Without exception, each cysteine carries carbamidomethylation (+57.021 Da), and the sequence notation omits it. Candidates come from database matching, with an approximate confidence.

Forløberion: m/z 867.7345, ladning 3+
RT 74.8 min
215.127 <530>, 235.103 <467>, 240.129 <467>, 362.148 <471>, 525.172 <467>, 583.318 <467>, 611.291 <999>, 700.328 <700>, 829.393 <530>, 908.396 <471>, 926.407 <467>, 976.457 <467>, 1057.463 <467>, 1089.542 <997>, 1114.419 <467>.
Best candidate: DTISGHWEMMGAPVLFEWGYFK (60%)
Observed mass: 2600.182 Da
Fragment matches:
- 829.393: y6
- 976.457: y7
- 1089.542: y8
- 926.407: b8
- 908.396: b8-18

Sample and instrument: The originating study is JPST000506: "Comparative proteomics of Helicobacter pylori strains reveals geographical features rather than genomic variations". Sample details: organism: Helicobacter pylori. Proteins were digested with trypsin.